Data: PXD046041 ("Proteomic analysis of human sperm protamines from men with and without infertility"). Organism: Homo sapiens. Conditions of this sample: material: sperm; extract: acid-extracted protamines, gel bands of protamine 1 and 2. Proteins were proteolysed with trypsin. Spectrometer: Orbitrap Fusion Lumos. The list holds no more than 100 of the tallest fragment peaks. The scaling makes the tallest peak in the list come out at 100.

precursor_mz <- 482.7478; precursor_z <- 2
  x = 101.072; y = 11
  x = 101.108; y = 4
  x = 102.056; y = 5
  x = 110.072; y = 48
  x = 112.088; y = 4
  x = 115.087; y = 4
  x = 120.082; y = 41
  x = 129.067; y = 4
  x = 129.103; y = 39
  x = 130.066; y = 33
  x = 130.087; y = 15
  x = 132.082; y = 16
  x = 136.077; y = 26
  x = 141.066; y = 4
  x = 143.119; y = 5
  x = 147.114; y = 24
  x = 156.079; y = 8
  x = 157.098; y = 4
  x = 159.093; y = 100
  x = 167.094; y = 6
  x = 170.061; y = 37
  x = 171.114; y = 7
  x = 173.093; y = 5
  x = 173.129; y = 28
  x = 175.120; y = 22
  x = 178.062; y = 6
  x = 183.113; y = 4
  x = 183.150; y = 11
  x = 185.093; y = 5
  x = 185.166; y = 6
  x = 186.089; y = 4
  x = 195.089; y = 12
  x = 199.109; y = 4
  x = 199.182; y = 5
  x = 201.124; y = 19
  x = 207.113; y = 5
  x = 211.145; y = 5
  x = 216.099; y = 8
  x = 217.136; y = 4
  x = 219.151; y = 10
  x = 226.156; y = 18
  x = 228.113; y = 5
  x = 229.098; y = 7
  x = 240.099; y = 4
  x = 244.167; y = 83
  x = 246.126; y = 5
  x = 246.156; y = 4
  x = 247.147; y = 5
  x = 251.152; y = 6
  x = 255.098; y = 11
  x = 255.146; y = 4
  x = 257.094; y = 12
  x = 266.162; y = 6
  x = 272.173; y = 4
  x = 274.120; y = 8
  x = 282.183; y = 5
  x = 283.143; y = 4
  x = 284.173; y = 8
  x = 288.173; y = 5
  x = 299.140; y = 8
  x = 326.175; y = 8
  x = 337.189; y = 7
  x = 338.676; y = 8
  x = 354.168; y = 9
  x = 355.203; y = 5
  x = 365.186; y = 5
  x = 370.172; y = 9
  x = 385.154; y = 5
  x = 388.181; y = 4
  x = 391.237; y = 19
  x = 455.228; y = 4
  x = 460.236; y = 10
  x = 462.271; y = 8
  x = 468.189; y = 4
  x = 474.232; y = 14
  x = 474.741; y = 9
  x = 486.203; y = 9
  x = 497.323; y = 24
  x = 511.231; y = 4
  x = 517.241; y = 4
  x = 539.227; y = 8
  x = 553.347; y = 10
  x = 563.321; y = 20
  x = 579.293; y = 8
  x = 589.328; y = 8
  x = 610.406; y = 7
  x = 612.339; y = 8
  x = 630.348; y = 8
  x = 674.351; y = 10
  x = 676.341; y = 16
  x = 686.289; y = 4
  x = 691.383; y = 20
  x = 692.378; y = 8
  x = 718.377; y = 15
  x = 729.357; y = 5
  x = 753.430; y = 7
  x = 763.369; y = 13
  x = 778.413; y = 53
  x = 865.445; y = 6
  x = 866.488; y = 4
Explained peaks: 147.114: y1 +K | 244.167: y2 +P | 391.237: y3 +F | 462.271: y4 +A | 563.321: y5 +T | 691.383: y6 +Q | 778.413: y7 +S | 274.120: b2 +WS | 129.103: y1-18 | 130.087: y1-17 | 226.156: y2-18 | 674.351: y6-17 | 337.189: y6-18^2 | 385.154: b3-17 | 486.203: b4-17 | 246.126: a2 | 474.232: prec-17^2 | 101.072: immonium Q | 101.108: immonium K | 120.082: immonium F | 159.093: immonium W
Candidate sequences:
  WSQTAFPK	confident
Modifications: none | Theoretical neutral mass: 963.4814 Da | Precursor mass error: -0.4 ppm | Share of listed intensity explained: 42% | Protein: Spondin-2 (SPON2, Q9BUD6) | Position in protein: 51-58 | Organism: Homo sapiens | Precursor neutral mass: 963.481 Da | Order not shown by the fragments: none